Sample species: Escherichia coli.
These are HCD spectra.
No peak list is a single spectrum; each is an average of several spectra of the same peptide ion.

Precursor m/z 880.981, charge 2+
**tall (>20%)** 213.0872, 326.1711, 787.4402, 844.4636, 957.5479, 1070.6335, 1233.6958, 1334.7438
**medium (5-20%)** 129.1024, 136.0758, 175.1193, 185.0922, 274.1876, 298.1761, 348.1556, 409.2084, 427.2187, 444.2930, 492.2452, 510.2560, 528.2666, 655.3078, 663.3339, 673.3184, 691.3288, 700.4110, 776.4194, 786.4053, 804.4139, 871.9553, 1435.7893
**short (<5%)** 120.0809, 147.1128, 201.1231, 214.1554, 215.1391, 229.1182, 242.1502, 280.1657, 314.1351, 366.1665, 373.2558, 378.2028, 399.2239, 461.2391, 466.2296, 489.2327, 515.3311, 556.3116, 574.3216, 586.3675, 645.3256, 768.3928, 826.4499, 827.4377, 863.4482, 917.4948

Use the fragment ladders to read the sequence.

Precursor: m/z 880.981; charge: 2+; neutral mass: 1759.947 Da.

Start at 19.018 (water plus a proton) and follow the y series from the C-terminus:
y1 175.1193: +156.1015 = R
y2 274.1876: +99.0683 = V
y3 373.2558: +99.0682 = V
y4 444.2930: +71.0372 = A
y5 515.3311: +71.0381 = A
y6 586.3675: +71.0364 = A
y7 700.4110: +114.0435 = N
y8 787.4402: +87.0292 = S
y9 844.4636: +57.0234 = G
y10 957.5479: +113.0843 = L/I
y11 1070.6335: +113.0856 = L/I
y12 1233.6958: +163.0623 = Y
y13 1334.7438: +101.0480 = T
y14 1435.7893: +101.0455 = T
What is left from the last y ion to MH+: 325.17 = a gap, not read here

Take a proton (1.007) as the start and read the b series from the N-terminus:
b2 213.0872: +212.0799 = maybe D + P; order not shown
b3 326.1711: +113.0839 = L/I
b4 427.2187: +101.0476 = T
b5 528.2666: +101.0479 = T
b6 691.3288: +163.0622 = Y
b7 804.4139: +113.0851 = L/I
b8 917.4948: +113.0809 = L/I

Putting the steps together: (212.0799 Da)LTTYLLGSNAAAVVR. This is not a full sequence. I and L are not distinguished.

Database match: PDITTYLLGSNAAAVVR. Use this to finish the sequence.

PD accounts for the 212.0799 gap (calc. 212.080).
Total: 1759.947 Da calculated, 1759.947 Da from the precursor.

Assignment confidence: 0.99
Peak assignments:
m/z 136.0758: Y immonium
m/z 175.1193: y1
m/z 185.0922: a2
m/z 201.1231: int(DI-CO)
m/z 213.0872: b2
m/z 215.1391: int(IT)
m/z 229.1182: int(DI)
m/z 242.1502: int(AAV)
m/z 274.1876: y2
m/z 298.1761: a3
m/z 326.1711: b3
m/z 348.1556: int(TTY-H2O)
m/z 366.1665: int(TTY)
m/z 373.2558: y3
m/z 378.2028: int(TYL)
m/z 399.2239: a4
m/z 409.2084: b4-H2O
m/z 427.2187: b4
m/z 444.2930: y4
m/z 510.2560: b5-H2O
m/z 515.3311: y5
m/z 528.2666: b5
m/z 586.3675: y6
m/z 663.3339: a6
m/z 673.3184: b6-H2O
m/z 691.3288: b6
m/z 700.4110: y7
m/z 776.4194: a7
m/z 786.4053: b7-H2O
m/z 787.4402: y8
m/z 804.4139: b7
m/z 826.4499: y9-H2O
m/z 827.4377: y9-NH3
m/z 844.4636: y9
m/z 917.4948: b8
m/z 957.5479: y10
m/z 1070.6335: y11
m/z 1233.6958: y12
m/z 1334.7438: y13
m/z 1435.7893: y14